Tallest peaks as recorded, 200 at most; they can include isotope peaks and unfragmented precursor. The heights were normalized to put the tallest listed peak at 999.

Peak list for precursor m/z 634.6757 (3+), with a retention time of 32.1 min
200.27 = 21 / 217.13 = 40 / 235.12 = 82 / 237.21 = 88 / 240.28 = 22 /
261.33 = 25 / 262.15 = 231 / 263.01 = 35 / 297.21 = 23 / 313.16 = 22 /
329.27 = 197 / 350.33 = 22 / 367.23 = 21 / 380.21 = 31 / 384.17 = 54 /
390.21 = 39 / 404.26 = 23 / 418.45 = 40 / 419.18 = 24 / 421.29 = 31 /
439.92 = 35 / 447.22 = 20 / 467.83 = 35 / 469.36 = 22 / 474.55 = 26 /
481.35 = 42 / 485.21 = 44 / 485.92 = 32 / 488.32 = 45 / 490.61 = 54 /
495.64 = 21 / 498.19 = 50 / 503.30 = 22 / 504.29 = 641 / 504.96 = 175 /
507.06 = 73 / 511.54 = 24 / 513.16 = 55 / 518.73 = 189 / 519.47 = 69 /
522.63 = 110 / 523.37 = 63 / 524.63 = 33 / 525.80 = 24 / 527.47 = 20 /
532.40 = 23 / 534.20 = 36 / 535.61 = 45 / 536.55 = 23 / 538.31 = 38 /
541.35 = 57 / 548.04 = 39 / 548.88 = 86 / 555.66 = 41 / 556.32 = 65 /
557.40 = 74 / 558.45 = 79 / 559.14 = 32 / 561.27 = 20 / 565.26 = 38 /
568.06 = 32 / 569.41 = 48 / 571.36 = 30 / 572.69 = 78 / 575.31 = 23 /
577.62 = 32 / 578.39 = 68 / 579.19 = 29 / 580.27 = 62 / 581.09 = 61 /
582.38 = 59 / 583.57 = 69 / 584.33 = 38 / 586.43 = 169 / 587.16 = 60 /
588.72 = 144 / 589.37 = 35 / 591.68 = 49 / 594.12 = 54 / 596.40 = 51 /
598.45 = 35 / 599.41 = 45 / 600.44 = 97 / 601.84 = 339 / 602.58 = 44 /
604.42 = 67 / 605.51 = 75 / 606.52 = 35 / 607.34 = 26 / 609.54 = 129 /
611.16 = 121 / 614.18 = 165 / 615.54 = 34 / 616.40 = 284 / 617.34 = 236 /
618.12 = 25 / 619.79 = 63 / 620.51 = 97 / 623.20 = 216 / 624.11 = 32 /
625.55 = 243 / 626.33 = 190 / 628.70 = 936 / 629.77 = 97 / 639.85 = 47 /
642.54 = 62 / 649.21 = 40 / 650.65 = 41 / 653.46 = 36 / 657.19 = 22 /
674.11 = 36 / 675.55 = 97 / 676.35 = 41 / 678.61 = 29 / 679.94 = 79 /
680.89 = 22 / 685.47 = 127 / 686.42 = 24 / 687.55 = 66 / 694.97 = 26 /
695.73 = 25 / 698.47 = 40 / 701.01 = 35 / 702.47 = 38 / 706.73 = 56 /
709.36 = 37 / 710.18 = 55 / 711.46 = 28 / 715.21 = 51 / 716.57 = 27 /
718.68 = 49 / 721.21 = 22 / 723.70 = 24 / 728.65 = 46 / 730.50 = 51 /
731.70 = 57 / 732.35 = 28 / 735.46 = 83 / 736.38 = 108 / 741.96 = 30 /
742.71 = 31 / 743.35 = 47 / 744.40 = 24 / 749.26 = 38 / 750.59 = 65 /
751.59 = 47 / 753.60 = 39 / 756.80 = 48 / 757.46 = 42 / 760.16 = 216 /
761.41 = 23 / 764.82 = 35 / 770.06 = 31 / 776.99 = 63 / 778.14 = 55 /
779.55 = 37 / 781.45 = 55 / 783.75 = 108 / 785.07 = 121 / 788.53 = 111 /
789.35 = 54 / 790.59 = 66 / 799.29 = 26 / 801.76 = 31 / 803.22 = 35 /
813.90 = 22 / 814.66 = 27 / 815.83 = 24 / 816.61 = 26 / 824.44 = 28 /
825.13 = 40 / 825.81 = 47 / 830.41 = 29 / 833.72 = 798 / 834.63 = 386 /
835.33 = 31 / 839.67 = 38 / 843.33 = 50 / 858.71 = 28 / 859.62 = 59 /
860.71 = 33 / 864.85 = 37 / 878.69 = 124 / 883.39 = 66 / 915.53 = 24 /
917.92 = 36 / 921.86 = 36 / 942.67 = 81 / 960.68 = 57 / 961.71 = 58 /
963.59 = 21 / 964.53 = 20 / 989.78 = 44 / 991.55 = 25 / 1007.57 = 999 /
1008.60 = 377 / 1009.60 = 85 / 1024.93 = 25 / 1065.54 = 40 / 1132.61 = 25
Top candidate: VHFTAEEKTAIASLWAK 0.99
Mods: none | Chemical formula: C88H136N22O25 | Theoretical neutral mass: 1901.0047 Da | Error: +0.3 ppm | Matched intensity: 23% | Backbone bonds with an ion: 10 of 16 | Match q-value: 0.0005 | Protein's organism: Equus caballus
Ion assignments:
b2	237.21
b3	384.17
y3	404.26
b4	485.21
b9²⁺	522.63
b10-H2O²⁺	548.88
y11-H2O²⁺	600.44
y16³⁺	601.84
y11²⁺	609.54
b11²⁺	614.18
precursor-H2O³⁺	628.70
y6	675.55
b6	685.47
b6 iso1	686.42
y14²⁺	760.16
y7	788.53
y7 iso1	789.35
y15²⁺	833.72
b16²⁺	878.69

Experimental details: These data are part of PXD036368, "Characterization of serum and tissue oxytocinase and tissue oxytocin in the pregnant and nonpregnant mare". This one is from Equus caballus. Tissue homogenized in RIPA buffer, SDS-PAGE, gel bands excised, in-gel trypsin digestion; nanoLC on PepMap C18 with a 60 min gradient, Orbitrap Fusion positive mode, DDA with CID ion-trap MS/MS. Digestion protease: trypsin. The experiment used Orbitrap Fusion as its mass spectrometer. Fragments were measured at unit resolution, so match them within 0.5 m/z.